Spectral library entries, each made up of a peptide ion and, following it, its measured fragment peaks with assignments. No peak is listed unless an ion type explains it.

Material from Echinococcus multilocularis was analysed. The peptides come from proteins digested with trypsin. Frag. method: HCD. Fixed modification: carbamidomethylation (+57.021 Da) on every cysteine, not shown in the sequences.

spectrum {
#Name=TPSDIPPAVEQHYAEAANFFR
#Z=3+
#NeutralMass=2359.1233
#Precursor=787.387
No.	m/z	Intensity	ion
1	169.097	65	int(PA)
2	171.113	190	a2
3	175.119	146	y1
4	183.150	98	int(IP-CO)
5	199.108	173	b2
6	201.124	87	int(DI-CO)
7	211.144	90	int(IP)
8	229.118	51	int(DI)
9	266.150	80	int(PPA)
10	282.109	78	int(PSD-H2O)
11	300.119	315	int(PSD)
12	365.220	86	int(PPAV)
13	383.156	96	b4-H2O
14	401.167	470	b4
15	413.204	81	int(PSDI)
16	486.257	181	a5
17	494.263	97	int(PPAVE)
18	496.242	80	b5-H2O
19	514.252	96	b5
20	622.320	80	int(PPAVEQ)
21	725.375	126	y6
22	854.415	104	y7
23	875.423	208	y15++
24	915.436	91	y16-NH3++
25	923.948	999	y16++
26	1088.517	234	y9
27	1225.577	161	y10
28	1353.635	80	y11
29	1482.681	84	y12
}
P(correct): 90%

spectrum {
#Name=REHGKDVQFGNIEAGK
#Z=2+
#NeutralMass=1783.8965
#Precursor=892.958
No.	m/z	Intensity	ion
1	129.102	429	y1-H2O
2	147.113	323	y1
3	186.124	183	y2-H2O
4	204.134	523	y2
5	228.134	141	int(VQ)
6	275.171	960	y3
7	286.152	278	b2
8	319.139	145	int(FGN)
9	386.204	363	y4-H2O
10	404.214	547	y4
11	423.210	281	b3
12	517.297	189	y5
13	608.327	223	b5
14	626.292	217	b11-NH3++
15	634.810	377	b11++
16	682.838	147	b12-NH3++
17	688.359	232	y7
18	691.353	183	b12++
19	723.352	999	b6
20	747.359	168	b13-NH3++
21	755.875	261	b13++
22	791.396	319	b14++
23	822.419	218	b7
24	835.432	264	y8
25	883.945	242	prec-H2O++
26	884.445	544	prec-NH3++
27	950.485	453	b8
28	1062.563	220	y10
29	1069.547	199	a9
30	1097.547	176	b9
31	1268.621	213	b11
32	1353.703	319	a12
33	1381.690	150	b12
34	1482.735	161	y14-NH3
35	1510.742	329	b13
}
P(correct): 99%